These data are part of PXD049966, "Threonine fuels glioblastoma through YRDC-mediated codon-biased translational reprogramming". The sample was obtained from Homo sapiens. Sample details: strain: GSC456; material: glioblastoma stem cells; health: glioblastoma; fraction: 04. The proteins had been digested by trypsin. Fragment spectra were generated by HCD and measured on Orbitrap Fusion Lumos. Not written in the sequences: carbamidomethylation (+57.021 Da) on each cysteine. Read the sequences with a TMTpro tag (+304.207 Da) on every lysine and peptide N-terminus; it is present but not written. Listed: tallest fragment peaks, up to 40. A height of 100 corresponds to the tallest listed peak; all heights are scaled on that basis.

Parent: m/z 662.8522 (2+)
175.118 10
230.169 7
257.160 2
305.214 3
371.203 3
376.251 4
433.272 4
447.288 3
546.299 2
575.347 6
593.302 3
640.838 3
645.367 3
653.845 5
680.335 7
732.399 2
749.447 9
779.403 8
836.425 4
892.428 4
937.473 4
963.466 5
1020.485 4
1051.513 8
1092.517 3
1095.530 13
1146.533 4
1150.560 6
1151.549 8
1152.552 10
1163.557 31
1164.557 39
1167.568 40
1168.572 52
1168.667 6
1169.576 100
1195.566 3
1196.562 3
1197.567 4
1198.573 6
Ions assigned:
175.118	y1
1051.513	b8
779.403	b5
680.335	b4
653.845	precursor-H2O^2
963.466	y9
836.425	b6
937.473	b7
892.428	y8
433.272	b2
593.302	b3
305.214	intact tag
645.367	y6
371.203	y3-NH3
732.399	y7
546.299	y5
257.160	y2-NH3
Ranked matches:
1) GACSVGTNVR	near certain
PTMs: only the fixed ones
Formula: C47[13C]7H94N16[15N]2O18S
Calculated mass: 1323.6890 Da
Error: +0.7 ppm
Explained intensity: 18%
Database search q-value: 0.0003
Protein match: Tubulin-specific chaperone D (TBCD, Q9BTW9)
Taxon: Homo sapiens
Precursor neutral mass: 1323.690 Da
Residues whose order the peaks leave open: none